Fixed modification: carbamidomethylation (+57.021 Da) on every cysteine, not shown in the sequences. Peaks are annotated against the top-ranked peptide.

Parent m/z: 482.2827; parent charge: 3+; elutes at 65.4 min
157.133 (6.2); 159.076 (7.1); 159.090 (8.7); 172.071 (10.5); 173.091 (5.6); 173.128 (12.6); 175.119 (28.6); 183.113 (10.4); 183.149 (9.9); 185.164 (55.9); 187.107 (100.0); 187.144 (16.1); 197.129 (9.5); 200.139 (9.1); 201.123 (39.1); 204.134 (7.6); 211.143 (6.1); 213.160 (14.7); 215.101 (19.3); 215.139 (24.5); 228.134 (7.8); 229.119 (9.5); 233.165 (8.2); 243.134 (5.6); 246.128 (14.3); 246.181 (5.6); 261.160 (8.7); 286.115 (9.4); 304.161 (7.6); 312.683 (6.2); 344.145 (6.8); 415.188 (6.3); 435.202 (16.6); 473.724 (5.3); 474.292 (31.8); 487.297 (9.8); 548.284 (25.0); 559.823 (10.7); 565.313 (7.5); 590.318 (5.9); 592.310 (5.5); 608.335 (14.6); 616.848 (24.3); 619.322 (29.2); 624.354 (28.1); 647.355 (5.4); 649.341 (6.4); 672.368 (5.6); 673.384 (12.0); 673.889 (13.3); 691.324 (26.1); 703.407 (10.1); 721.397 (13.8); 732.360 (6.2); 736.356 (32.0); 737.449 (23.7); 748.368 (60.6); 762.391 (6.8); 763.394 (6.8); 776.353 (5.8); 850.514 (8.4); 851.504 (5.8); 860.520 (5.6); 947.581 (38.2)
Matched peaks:
175.119	y1 +R
487.297	y4 +AQL
624.354	y5 +H
312.683	y5++
737.449	y6 +L
850.514	y7 +L
947.581	y8 +P
474.292	y8++
559.823	y10++ +GN
616.848	y11++ +N
673.384	y12++ +L
213.160	b2 +VL
608.335	y11-NH3++
185.164	a2
286.115	NGN internal
673.889	y12++ isotope
Call: VLNGNPLLHAQLR (prob. 99%)
Modifications: none; Precursor error: -3.3 ppm; Backbone bonds with an ion: 9 of 12; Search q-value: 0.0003; Measured neutral mass: 1443.826 Da; Cleavage: one end was not made by the enzyme

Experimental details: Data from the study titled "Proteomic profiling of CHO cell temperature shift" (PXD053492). This one is from Cricetulus griseus. Experimental condition: strain: CHO-K1 (monoclonal antibody producing); material: cells; medium: SFM-II; treatment: temperature shift to 31 °C. The protease used was trypsin. Spectra from Orbitrap Eclipse, fragmentation method HCD.